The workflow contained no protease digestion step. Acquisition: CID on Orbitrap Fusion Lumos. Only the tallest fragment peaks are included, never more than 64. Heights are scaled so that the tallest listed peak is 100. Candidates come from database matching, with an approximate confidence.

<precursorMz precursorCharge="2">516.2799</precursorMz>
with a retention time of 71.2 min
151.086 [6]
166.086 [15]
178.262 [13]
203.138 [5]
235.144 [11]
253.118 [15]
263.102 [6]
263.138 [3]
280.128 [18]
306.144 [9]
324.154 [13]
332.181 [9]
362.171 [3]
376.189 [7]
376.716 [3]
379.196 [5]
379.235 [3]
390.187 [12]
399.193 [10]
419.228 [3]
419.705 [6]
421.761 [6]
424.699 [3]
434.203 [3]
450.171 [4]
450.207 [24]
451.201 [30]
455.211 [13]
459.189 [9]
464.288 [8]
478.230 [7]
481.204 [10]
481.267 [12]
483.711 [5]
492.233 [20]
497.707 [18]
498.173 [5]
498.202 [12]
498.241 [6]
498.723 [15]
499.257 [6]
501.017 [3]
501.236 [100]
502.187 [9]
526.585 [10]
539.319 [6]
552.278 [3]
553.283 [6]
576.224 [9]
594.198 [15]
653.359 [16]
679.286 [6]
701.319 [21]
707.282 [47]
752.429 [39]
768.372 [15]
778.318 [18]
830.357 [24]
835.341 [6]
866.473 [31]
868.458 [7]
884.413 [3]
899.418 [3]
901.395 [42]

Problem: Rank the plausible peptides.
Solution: IPSQLNVNF
Reliability: 98%
Lower-ranked matches: none

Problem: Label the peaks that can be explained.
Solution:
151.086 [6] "n/a"
166.086 [15] "y1"
178.262 [13] "n/a"
203.138 [5] "n/a"
235.144 [11] "n/a"
253.118 [15] "n/a"
263.102 [6] "y2-NH3"
263.138 [3] "n/a"
280.128 [18] "y2"
306.144 [9] "n/a"
324.154 [13] "n/a"
332.181 [9] "n/a"
362.171 [3] "y3-NH3"
376.189 [7] "n/a"
376.716 [3] "n/a"
379.196 [5] "y3"
379.235 [3] "n/a"
390.187 [12] "n/a"
399.193 [10] "n/a"
419.228 [3] "n/a"
419.705 [6] "n/a"
421.761 [6] "n/a"
424.699 [3] "n/a"
434.203 [3] "n/a"
450.171 [4] "n/a"
450.207 [24] "n/a"
451.201 [30] "n/a"
455.211 [13] "n/a"
459.189 [9] "n/a"
464.288 [8] "n/a"
478.230 [7] "n/a"
481.204 [10] "n/a"
481.267 [12] "n/a"
483.711 [5] "n/a"
492.233 [20] "n/a"
497.707 [18] "n/a"
498.173 [5] "n/a"
498.202 [12] "n/a"
498.241 [6] "n/a"
498.723 [15] "n/a"
499.257 [6] "n/a"
501.017 [3] "n/a"
501.236 [100] "n/a"
502.187 [9] "n/a"
526.585 [10] "n/a"
539.319 [6] "b5"
552.278 [3] "n/a"
553.283 [6] "n/a"
576.224 [9] "n/a"
594.198 [15] "n/a"
653.359 [16] "b6"
679.286 [6] "n/a"
701.319 [21] "n/a"
707.282 [47] "n/a"
752.429 [39] "b7"
768.372 [15] "n/a"
778.318 [18] "n/a"
830.357 [24] "n/a"
835.341 [6] "n/a"
866.473 [31] "b8"
868.458 [7] "n/a"
884.413 [3] "n/a"
899.418 [3] "n/a"
901.395 [42] "n/a"
Likely also present: M[Oxidation]PEDLVEAL (2+), giving y2 203.138, y3 332.181, b6 701.319, b7 830.357, b8 901.395